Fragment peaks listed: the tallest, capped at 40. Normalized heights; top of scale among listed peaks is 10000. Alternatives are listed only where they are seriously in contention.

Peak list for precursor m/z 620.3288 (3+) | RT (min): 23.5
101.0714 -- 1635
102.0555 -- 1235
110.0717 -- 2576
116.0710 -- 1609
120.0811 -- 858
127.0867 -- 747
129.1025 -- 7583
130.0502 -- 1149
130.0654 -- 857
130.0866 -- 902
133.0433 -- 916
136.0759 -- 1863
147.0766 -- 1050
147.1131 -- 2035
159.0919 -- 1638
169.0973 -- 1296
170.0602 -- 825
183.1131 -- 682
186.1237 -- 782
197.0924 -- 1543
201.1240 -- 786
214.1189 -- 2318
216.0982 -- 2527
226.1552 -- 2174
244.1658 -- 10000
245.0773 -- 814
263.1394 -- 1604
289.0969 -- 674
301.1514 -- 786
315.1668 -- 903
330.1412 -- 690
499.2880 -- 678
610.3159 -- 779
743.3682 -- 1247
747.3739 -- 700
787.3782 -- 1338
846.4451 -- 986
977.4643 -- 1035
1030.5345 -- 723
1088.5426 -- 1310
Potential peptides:
* VNSQVTTVC[+57.0215]QALAKDPK, probability 0.90
Modifications: carbamidomethylation on C9
Cleavages seen: 5 of 16
From protein: Palmitoyl-protein thioesterase 1 (PPT1, P50897)
Position in protein: 88-104
Interpreted peaks:
101.0714 -- 1635 = Q immonium
102.0555 -- 1235 = unassigned
110.0717 -- 2576 = unassigned
116.0710 -- 1609 = unassigned
120.0811 -- 858 = unassigned
127.0867 -- 747 = unassigned
129.1025 -- 7583 = y1-H2O
130.0502 -- 1149 = unassigned
130.0654 -- 857 = unassigned
130.0866 -- 902 = y1-NH3
133.0433 -- 916 = C(cam) immonium
136.0759 -- 1863 = unassigned
147.0766 -- 1050 = unassigned
147.1131 -- 2035 = y1
159.0919 -- 1638 = unassigned
169.0973 -- 1296 = unassigned
170.0602 -- 825 = unassigned
183.1131 -- 682 = unassigned
186.1237 -- 782 = a2
197.0924 -- 1543 = b2-NH3
201.1240 -- 786 = unassigned
214.1189 -- 2318 = b2
216.0982 -- 2527 = unassigned
226.1552 -- 2174 = y2-H2O
244.1658 -- 10000 = y2
245.0773 -- 814 = unassigned
263.1394 -- 1604 = unassigned
289.0969 -- 674 = unassigned
301.1514 -- 786 = b3
315.1668 -- 903 = internal SQV
330.1412 -- 690 = internal NSQ
499.2880 -- 678 = unassigned
610.3159 -- 779 = unassigned
743.3682 -- 1247 = unassigned
747.3739 -- 700 = unassigned
787.3782 -- 1338 = unassigned
846.4451 -- 986 = unassigned
977.4643 -- 1035 = unassigned
1030.5345 -- 723 = y9
1088.5426 -- 1310 = unassigned

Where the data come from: The sample comes from Homo sapiens. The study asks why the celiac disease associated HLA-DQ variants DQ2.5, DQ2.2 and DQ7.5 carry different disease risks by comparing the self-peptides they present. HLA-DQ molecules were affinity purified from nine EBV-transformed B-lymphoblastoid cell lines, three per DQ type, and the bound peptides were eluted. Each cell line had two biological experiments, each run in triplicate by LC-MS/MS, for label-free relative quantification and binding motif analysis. Recorded for this sample: strain: EBV-transformed B-lymphoblastoid cell line; material: cells; medium: RPMI with 10% fetal calf serum; extract: HLA-DQ bound peptides, anti-DQ affinity purification and acid elution; method: nano-LC C18, Q Exactive data-dependent acquisition, positive mode. Fragmentation method: HCD.